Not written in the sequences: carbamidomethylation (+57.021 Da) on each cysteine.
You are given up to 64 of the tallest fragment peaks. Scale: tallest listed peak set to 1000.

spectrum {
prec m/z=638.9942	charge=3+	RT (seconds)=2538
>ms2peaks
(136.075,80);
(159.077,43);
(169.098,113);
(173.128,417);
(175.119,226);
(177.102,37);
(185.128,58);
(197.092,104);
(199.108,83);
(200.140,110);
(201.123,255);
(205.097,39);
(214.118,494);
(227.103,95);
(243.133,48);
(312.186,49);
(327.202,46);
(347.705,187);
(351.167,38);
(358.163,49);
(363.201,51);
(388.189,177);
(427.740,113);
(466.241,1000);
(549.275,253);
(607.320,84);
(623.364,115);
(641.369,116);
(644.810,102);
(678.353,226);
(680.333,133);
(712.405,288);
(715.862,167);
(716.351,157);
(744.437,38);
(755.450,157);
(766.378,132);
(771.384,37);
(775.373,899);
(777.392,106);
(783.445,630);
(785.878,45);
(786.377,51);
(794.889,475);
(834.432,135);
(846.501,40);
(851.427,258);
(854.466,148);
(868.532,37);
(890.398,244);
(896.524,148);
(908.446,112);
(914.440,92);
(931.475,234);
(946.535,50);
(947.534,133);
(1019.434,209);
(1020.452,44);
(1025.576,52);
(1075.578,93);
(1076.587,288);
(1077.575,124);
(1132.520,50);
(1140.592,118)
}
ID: RVNLGTAALEDPEWTSR, 99%
PTMs: none; Theoretical neutral mass: 1913.9595 Da; Matched intensity: 38%; Backbone bonds with an ion: 9 of 16; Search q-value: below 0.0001; Protein match: 1-(5-phosphoribosyl)-5-[(5-phosphoribosylamino)methylideneamino] imidazole-4-carboxamide isomerase (hisA, A0A9R0NUA8); Position in protein: 99-115; Taxon: Amycolatopsis mediterranei; Observed mass: 1913.961 Da; Residues the ladder does not order: R1-T6, P12-E13, T15-S16
Assignments: 775.373 y6, 783.445 b8, 712.405 b7, 549.275 y4, 890.398 y7, 175.119 y1, 1019.434 y8, 347.705 b7-H2O 2+, 388.189 y6 2+, 755.450 a8, 896.524 b9, 1140.592 b11, 641.369 b6, 623.364 b6-H2O, 1025.576 b10, 363.201 y3, 1132.520 y9, 312.186 b6-H2O 2+, 327.202 int. VNL, 868.532 a9, 177.102 b3-NH3 2+

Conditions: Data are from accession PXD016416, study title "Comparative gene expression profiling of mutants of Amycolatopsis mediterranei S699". The biological source of the sample is Amycolatopsis mediterranei S699. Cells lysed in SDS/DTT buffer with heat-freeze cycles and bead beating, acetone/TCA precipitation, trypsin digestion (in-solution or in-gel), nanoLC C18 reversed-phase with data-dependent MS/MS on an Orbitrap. Recorded for this sample: material: cells. The sample was digested using trypsin. MS instrument: Q Exactive.